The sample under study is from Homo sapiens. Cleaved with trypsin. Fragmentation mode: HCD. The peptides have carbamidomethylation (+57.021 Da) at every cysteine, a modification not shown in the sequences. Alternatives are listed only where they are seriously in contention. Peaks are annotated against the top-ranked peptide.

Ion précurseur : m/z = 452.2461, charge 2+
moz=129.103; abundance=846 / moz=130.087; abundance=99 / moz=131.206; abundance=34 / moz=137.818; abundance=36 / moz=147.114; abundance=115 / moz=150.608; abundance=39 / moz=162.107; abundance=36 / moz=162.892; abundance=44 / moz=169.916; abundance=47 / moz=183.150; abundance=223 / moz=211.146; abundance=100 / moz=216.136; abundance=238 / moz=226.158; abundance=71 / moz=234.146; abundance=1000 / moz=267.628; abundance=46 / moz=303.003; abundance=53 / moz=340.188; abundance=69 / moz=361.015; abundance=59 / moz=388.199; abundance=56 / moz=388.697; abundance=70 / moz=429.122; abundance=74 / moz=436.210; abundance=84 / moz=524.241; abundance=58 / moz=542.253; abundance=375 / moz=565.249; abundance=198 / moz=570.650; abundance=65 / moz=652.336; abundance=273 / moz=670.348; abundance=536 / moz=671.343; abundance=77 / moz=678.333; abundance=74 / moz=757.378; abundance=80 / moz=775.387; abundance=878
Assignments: y1 147.114, y2 234.146, y4 436.210, y5 565.249, y6 678.333, y7 775.387, y7^2 388.199, b2 226.158, b6 670.348, b7 757.378, y1-H2O 129.103, y1-NH3 130.087, y2-H2O 216.136, b6-H2O 652.336, internal-PI-CO 183.150, internal-PI 211.146, internal-PIE 340.188, internal-PIESD 542.253
Leading candidate: KPIESDSK, high
Mass error: +7.4 ppm; Taxon: Homo sapiens; Neutral mass: 902.478 Da; Residues whose order the peaks leave open: S5-D6